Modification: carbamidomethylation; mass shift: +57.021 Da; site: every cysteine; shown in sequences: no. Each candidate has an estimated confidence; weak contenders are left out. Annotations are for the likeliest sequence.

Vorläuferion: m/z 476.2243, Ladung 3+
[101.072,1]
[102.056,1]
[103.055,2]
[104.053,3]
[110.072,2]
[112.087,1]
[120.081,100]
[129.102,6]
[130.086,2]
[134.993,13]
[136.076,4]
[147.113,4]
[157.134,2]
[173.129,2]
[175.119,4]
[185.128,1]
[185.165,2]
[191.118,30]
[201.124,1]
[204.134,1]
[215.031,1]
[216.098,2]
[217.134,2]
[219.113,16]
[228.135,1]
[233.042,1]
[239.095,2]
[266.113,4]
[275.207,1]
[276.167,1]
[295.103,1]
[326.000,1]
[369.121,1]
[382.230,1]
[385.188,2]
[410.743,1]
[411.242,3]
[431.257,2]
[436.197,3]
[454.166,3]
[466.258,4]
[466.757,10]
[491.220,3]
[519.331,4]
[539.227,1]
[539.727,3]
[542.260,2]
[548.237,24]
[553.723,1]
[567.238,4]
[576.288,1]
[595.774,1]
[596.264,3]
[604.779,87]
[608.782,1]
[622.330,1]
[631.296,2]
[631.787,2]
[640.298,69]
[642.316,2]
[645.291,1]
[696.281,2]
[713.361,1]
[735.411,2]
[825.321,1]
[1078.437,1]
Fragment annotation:
120.081,Imm-F
604.779,y9^2
640.298,y10^2
191.118,a2
548.237,y8^2
219.113,b2
175.119,y1
567.238,y4
436.197,y3
104.053,Imm-M
491.220,y7^2
596.264,y9-NH3^2
539.727,y8-NH3^2
157.134,int(AI-CO)
696.281,y5
631.296,y10-H2O^2
631.787,y10-NH3^2
595.774,y9-H2O^2
102.056,Imm-E
112.087,Imm-R-NH3
825.321,y6
185.128,int(AI)
228.135,int(IN)
1078.437,y8-NH3
539.227,y8-H2O^2
276.167,y2
What it could be:
  FAINREEMCTR	high, 99%
Chemical formula: C58H95N19O19S2
Error: +1.2 ppm
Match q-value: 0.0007

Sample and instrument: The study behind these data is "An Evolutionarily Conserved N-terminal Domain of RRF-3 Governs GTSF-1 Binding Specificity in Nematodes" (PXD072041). Organisms in this study: Caenorhabditis briggsae and Pristionchus pacificus. Gravid adult lysate immunoprecipitation; short SDS-PAGE run, in-gel trypsin digestion, StageTip desalting; nano-LC C18 94 min gradient on Q Exactive Plus, top 10 data-dependent acquisition, label-free quantification with MaxQuant. Conditions of this sample: material: whole animals (gravid adults); genotype: wild type; treatment: IgG control (rabbit IgG); time: adult; extract: immunoprecipitation. Digestion enzyme: trypsin. Note that the data were acquired on Q Exactive Plus with HCD fragmentation.